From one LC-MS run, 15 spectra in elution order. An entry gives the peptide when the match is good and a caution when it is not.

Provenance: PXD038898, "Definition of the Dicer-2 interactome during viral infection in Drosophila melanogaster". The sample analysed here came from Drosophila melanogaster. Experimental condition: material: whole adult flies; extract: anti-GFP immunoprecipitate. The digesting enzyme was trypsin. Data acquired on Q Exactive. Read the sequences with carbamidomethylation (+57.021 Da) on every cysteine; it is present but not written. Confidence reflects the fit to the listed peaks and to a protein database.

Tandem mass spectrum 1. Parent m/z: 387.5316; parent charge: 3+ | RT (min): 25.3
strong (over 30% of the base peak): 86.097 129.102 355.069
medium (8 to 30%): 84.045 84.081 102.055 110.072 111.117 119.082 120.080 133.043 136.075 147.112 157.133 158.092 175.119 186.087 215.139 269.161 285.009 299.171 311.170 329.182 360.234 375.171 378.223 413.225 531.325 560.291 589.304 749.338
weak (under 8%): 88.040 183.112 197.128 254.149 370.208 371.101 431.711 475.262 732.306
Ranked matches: {"INAICNN[Deamidated]GRK": 0.98}
Precursor mass error: -3.3 ppm
Cleavages seen: 6 of 9
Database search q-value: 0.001
Residues whose order the peaks leave open: I1-A3, G8-R9
Labelled peaks: immonium L/I = 86.097, y_1-H2O = 129.102, immonium K-NH3 = 84.081, y_6 = 749.338, y_6++ = 375.171, y_3 = 360.234, immonium C(cam) = 133.043, y_5 = 589.304, y_1 = 147.112, b_3 = 299.171, y_6-NH3 = 732.306, y_7++ = 431.711, y_4 = 475.262

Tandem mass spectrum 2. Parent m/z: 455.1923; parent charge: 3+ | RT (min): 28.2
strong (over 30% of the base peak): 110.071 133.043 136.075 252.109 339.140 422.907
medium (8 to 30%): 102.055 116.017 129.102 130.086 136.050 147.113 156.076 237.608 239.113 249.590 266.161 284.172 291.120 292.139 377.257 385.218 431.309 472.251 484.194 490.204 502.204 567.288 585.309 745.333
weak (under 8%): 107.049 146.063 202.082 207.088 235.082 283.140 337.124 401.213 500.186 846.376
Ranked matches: not identified

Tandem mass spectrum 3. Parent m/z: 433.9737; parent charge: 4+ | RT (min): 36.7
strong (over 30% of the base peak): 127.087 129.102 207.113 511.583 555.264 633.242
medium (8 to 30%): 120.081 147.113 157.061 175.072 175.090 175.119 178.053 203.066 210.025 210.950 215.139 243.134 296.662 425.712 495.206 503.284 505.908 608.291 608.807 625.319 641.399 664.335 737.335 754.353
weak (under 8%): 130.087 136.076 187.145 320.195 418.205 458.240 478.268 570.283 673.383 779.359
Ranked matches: {"MDQGLNKDAAGKPTTGK at M+1": 0.50, "none of these": 0.50}
Labelled peaks: y_1-H2O = 129.102, y_1 = 147.113, y_5 = 503.284, y_1-NH3 = 130.087

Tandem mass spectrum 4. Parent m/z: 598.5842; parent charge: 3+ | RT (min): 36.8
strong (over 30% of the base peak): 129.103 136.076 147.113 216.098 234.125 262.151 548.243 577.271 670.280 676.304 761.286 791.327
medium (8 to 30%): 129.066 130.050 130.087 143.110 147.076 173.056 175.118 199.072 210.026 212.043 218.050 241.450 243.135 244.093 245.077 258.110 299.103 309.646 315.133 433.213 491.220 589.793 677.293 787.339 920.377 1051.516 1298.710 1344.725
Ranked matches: {"KDGAGN[Deamidated]GCLEDGAGNDSR": 0.90}
Precursor mass error: +1.4 ppm
Cleavages seen: 8 of 17
Residues whose order the peaks leave open: K1-C8, G12-A13, N15-D16
Labelled peaks: y_5 = 548.243, y_8 = 791.327, b_8 = 761.286, y_2 = 262.151, y_7 = 676.304, y_4 = 491.220, int. DGA = 244.093, y_9 = 920.377, y_1 = 175.118

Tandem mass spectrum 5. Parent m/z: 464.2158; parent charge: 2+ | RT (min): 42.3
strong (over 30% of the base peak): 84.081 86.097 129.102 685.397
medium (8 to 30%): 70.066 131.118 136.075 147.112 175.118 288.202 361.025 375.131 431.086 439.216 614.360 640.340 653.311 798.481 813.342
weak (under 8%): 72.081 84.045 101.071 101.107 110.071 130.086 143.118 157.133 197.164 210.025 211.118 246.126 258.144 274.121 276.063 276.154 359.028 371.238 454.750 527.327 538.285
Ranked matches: {"LCDVYEK at M+1": 0.90}
Cleavages seen: 6 of 6
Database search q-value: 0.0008
Residues whose order the peaks leave open: none
Labelled peaks: immonium L/I = 86.097, y_1-H2O = 129.102, immonium K-NH3 = 84.081, y_6 = 813.342, y_1 = 147.112, y_5 = 653.311, y_3 = 439.216, immonium Y = 136.075, int. CDV = 375.131, y_2 = 276.154, immonium V = 72.081, y_1-NH3 = 130.086, immonium E-H2O = 84.045, immonium K = 101.107, y_2-H2O = 258.144, y_4 = 538.285, b_2 = 274.121, a_2 = 246.126

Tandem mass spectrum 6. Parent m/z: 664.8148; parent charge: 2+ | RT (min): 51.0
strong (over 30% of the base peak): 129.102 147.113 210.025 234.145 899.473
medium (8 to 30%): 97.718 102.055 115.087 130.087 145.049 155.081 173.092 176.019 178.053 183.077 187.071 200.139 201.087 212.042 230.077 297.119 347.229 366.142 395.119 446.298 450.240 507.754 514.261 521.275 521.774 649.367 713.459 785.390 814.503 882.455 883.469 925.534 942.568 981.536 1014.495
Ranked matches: {"EANDPH[Oxidation]FQQVK": 0.50, "EANDP[Oxidation]HFQQVK": 0.20, "none of these": 0.30}
The fragments leave the site open.
Labelled peaks (first sequence): y_1-H2O = 129.102, y_7 = 899.473, y_1 = 147.113, y_7++ = 450.240, b_3-H2O = 297.119, b_2-H2O = 183.077, y_6-NH3 = 785.390, y_1-NH3 = 130.087, a_2 = 173.092, int. DPH[Oxidation] = 366.142, y_8++ = 507.754, y_8 = 1014.495, b_2 = 201.087, a_1 = 102.055, y_5 = 649.367

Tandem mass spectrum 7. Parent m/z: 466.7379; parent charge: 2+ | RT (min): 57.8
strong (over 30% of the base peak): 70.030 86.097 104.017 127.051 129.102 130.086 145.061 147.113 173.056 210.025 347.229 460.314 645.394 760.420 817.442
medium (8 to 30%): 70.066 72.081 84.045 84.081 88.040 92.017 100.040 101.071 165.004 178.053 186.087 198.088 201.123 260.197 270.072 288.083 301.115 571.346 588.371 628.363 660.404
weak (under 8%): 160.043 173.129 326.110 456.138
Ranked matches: {"N[Deamidated]GDGQLSLK": 0.99}
Precursor mass error: +0.2 ppm
Cleavages seen: 8 of 8
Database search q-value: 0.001
Residues whose order the peaks leave open: none
Labelled peaks: b_2 = 173.056, a_2 = 145.061, y_1 = 147.113, y_6 = 645.394, y_3 = 347.229, immonium L/I = 86.097, y_7 = 760.420, y_4 = 460.314, y_1-H2O = 129.102, y_8 = 817.442, y_1-NH3 = 130.086, immonium K-NH3 = 84.081, y_2 = 260.197, b_3 = 288.083, int. GQ = 186.087, immonium Q = 101.071, immonium Q-NH3 = 84.045, y_5-NH3 = 571.346, int. DGQ = 301.115, a_1 = 88.040, y_5 = 588.371, b_3-H2O = 270.072, int. LS = 201.123, y_6-NH3 = 628.363, int. LS-CO = 173.129, b_5-NH3 = 456.138

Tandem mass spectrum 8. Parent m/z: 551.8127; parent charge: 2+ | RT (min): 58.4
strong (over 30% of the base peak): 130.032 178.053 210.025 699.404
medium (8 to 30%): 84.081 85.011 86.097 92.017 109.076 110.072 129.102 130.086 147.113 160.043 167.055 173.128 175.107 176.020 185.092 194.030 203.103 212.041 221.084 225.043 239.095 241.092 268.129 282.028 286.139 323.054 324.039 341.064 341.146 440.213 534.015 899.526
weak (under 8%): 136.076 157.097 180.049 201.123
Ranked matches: {"TTTVPDQVIK at M+1": 0.75, "none of these": 0.25}
Labelled peaks: y_6 = 699.404, b_3-H2O = 286.139, y_1-H2O = 129.102, y_1-NH3 = 130.086, y_1 = 147.113, a_2 = 175.107, immonium L/I = 86.097, immonium K-NH3 = 84.081, b_2 = 203.103, y_8 = 899.526, b_2-H2O = 185.092

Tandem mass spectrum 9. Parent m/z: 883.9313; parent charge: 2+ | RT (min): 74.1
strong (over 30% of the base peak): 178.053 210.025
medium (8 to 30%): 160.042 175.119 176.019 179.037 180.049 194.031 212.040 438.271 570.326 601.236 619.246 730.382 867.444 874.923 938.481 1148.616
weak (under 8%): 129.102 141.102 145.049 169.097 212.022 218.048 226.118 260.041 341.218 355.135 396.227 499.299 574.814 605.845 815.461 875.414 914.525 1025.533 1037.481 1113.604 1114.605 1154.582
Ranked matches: {"SNH[Oxidation]YTPLAHGSSPLNR": 0.40, "none of these": 0.60}
Labelled peaks: y_11 = 1148.616, y_7 = 730.382, y_8 = 867.444, y_9 = 938.481, b_5-H2O = 601.236, b_5 = 619.246, p-H2O++ = 874.923, y_1 = 175.119, y_11++ = 574.814, p-NH3++ = 875.414, y_4 = 499.299, b_9 = 1037.481, b_3 = 355.135

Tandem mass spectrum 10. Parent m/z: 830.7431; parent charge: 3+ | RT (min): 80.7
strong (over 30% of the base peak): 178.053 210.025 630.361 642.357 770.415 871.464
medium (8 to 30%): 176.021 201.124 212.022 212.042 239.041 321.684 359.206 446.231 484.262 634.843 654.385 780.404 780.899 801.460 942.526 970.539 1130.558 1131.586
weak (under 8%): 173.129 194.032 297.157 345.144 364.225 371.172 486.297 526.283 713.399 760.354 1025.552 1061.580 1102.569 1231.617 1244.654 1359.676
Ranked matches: {"VTNTGKEVLCEQCVTGAPVSPSR at M+1": 0.99}
Cleavages seen: 12 of 22
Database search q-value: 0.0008
Residues whose order the peaks leave open: V1-T2, N3-L9, P18-V19, P21-R23
Labelled peaks: y_9 = 871.464, y_6 = 642.357, y_8 = 770.415, y_10 = 970.539, y_11 = 1130.558, b_9 = 942.526, y_4 = 446.231, y_6++ = 321.684, y_3 = 359.206, b_2 = 201.124, b_11 = 1231.617, b_13++ = 760.354, a_2 = 173.129, b_12 = 1359.676, b_3-H2O = 297.157, y_7 = 713.399, b_10 = 1102.569

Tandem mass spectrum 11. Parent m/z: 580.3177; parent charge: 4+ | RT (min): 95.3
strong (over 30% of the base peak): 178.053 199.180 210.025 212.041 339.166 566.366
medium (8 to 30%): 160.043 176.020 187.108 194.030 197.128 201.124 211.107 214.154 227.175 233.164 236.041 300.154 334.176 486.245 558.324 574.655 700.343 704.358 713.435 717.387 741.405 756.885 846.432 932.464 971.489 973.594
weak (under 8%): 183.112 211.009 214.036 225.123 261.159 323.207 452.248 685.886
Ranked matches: {"STFLKLLLGELEPQEGEQRK at M+3": 0.60, "none of these": 0.40}
Labelled peaks: y_8 = 971.489, y_13++ = 756.885, y_12++ = 700.343, y_8++ = 486.245

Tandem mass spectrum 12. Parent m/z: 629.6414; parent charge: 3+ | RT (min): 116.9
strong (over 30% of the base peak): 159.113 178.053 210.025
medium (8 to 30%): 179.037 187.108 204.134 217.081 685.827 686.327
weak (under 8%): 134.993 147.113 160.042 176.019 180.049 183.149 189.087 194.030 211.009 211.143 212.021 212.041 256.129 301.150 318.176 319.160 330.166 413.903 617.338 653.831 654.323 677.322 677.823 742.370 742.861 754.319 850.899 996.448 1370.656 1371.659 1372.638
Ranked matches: not identified

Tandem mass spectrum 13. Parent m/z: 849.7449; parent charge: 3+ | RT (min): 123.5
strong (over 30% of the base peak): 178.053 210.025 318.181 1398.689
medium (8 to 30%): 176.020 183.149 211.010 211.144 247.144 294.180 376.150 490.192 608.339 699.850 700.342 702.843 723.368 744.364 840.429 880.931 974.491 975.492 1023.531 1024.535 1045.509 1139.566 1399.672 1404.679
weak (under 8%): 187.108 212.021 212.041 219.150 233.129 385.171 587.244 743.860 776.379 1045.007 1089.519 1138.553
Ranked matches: {"VFAMPYDNPIPGYNNNHVNTLR at M+1": 0.20, "VFAMPYDNPIPGYNN[Deamidated]NHVNTLR": 0.10, "VFAMPYDNPIPGYNNN[Deamidated]HVNTLR": 0.10, "VFAMPYDNPIPGYN[Deamidated]NNHVNTLR": 0.05, "none of these": 0.55}
Labelled peaks (first sequence): b_3 = 318.181, y_12 = 1398.689, b_2 = 247.144, y_12++ = 699.850, a_2 = 219.150

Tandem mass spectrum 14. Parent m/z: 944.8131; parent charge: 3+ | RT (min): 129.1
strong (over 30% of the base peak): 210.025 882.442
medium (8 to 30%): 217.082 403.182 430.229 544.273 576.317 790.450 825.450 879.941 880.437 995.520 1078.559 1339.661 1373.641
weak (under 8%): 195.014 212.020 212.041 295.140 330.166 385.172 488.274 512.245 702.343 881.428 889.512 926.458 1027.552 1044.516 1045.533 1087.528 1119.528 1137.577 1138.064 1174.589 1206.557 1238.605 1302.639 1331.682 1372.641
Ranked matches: {"APTPLPLEQMPGVGGGGGGYLPAAQEGGPR at M+1": 0.60, "none of these": 0.40}
Labelled peaks: y_9 = 882.442, b_10 = 1078.559, y_10 = 995.520, y_24-NH3++ = 1119.528, b_13 = 1331.682

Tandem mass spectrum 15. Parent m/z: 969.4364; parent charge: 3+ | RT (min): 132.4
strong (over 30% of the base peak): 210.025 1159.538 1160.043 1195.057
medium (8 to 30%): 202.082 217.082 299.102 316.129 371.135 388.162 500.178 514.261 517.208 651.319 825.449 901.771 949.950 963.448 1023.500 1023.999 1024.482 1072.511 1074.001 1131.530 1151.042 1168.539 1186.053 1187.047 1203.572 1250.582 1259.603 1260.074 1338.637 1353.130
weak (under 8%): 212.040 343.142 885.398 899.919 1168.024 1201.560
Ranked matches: {"SNWEAGN[Deamidated]TFTCSVLHEGLHNHHTEK": 0.80, "SNWEAGNTFTCSVLHEGLHNHHTEK at M+1": 0.10}
The extra dalton could be deamidation or an isotope peak.
Labelled peaks (first sequence): y_20++ = 1160.043, y_22++ = 1260.074, y_21-NH3++ = 1187.047, b_2 = 202.082, b_3 = 388.162, b_3-NH3 = 371.135, y_17++ iso1 = 1023.999, y_19++ = 1131.530, y_20-H2O++ = 1151.042, int. WE = 316.129, y_16++ = 949.950, y_4 = 514.261, y_23++ = 1353.130, y_18++ = 1074.001, b_4-NH3 = 500.178, y_17++ = 1023.500, y_11 = 1338.637, b_4 = 517.208, int. N[Deamidated]T = 217.082, y_5 = 651.319, y_9 = 1072.511, p-H2O+++ = 963.448, y_7-NH3 = 885.398, y_10 = 1201.560